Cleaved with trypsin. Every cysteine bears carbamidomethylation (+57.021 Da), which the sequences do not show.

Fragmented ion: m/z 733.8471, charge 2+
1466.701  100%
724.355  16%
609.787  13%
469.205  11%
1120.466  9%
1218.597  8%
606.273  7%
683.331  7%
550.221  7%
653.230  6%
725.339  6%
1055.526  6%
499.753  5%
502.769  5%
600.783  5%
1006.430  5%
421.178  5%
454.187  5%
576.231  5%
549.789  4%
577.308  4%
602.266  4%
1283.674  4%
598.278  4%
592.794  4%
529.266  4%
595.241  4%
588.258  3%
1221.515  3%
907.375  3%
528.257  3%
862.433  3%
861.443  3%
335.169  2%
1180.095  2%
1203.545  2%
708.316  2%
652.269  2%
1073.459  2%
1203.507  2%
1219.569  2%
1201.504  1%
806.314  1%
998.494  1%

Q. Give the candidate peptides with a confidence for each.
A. TFYGHEGDVNTVK
Match probability: 0.99
Lower-ranked matches: none close

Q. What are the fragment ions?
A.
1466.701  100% [precursor]
724.355  16% [?]
609.787  13% [y11(2+)]
469.205  11% [b4]
1120.466  9% [b10]
1218.597  8% [y11]
606.273  7% [b5]
683.331  7% [y12(2+)]
550.221  7% [?]
653.230  6% [?]
725.339  6% [precursor-NH3(2+)]
1055.526  6% [y10]
499.753  5% [y9(2+)]
502.769  5% [?]
600.783  5% [y11-H2O(2+)]
1006.430  5% [b9]
421.178  5% [?]
454.187  5% [b8(2+)]
576.231  5% [?]
549.789  4% [?]
577.308  4% [?]
602.266  4% [b11-H2O(2+)]
1283.674  4% [?]
598.278  4% [?]
592.794  4% [?]
529.266  4% [?]
595.241  4% [?]
588.258  3% [b5-H2O]
1221.515  3% [b11]
907.375  3% [b8]
528.257  3% [y10(2+)]
862.433  3% [?]
861.443  3% [y8]
335.169  2% [?]
1180.095  2% [?]
1203.545  2% [?]
708.316  2% [?]
652.269  2% [?]
1073.459  2% [?]
1203.507  2% [b11-H2O]
1219.569  2% [?]
1201.504  1% [?]
806.314  1% [?]
998.494  1% [y9]

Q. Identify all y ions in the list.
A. y8, y9, y10, y11 and y12.